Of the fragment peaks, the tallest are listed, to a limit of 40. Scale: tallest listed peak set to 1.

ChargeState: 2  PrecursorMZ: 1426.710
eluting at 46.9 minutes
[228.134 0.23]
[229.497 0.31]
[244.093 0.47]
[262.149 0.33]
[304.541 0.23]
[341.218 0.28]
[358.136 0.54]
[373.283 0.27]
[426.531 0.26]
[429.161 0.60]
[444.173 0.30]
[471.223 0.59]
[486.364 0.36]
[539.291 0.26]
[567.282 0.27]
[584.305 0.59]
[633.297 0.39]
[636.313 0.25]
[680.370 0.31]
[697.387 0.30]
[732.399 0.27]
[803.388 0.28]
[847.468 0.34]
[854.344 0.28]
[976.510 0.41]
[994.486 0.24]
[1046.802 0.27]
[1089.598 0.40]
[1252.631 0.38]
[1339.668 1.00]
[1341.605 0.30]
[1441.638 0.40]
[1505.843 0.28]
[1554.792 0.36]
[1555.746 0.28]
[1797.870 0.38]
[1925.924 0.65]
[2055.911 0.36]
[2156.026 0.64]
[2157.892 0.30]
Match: IINENITEEENTISYLEDMDILLK
Confidence: 0.90
Not ruled out: none found
Mods: none
Explained intensity: 50%
Backbone bonds with an ion: 11 of 23
Precursor neutral mass: 2851.405 Da
Order not fixed by the main ion series: I1-N3, E4-N5, T7-E8, E9-I13, D18-D20, L22-K24
Fragment matches: 373.283 y3, 486.364 y4, 847.468 y7, 976.510 y8, 1089.598 y9, 1252.631 y10, 1339.668 y11, 1925.924 y16, 2156.026 y18, 341.218 b3, 584.305 b5, 697.387 b6, 567.282 b5-NH3, 680.370 b6-NH3, 228.134 int. IN, 244.093 int. NE, 358.136 int. NEN

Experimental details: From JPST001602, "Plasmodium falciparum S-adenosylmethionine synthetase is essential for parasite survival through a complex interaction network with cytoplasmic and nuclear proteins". Sample details: organism: Plasmodium falciparum; strain: NF54; extract: streptavidin pull-down of biotinylated proteins; method: nanoLC-MS/MS Orbitrap Exploris 480 DDA positive mode. Peptides were produced with trypsin as the protease. Precursors were fragmented using HCD.